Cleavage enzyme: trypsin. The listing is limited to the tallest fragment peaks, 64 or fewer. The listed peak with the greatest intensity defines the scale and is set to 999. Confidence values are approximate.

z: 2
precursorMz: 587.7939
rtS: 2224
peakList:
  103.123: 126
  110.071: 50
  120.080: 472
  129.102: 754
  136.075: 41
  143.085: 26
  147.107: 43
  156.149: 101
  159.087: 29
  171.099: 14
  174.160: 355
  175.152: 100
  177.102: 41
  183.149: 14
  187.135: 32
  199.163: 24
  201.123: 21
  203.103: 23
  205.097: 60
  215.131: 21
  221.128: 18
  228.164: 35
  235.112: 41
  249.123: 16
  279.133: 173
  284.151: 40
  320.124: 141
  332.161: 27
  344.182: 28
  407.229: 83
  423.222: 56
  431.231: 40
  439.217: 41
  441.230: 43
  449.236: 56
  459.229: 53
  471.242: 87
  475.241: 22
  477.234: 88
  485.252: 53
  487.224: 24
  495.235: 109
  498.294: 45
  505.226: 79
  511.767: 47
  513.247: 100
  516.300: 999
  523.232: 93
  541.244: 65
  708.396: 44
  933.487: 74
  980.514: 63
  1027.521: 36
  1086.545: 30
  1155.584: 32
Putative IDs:
* FGDFTTVKPY, 0.85
PTMs: none
Monoisotopic mass: 1173.5706 Da
Precursor mass error: +2.2 ppm
Bonds covered: 6 of 9
Measured neutral mass: 1173.573 Da
Ions assigned: 120.080 = F immonium, 136.075 = Y immonium, 177.102 = a2, 205.097 = b2, 279.133 = y2, 320.124 = b3, 407.229 = y3, 477.234 = y8-NH3²⁺, 708.396 = y6, 1027.521 = y9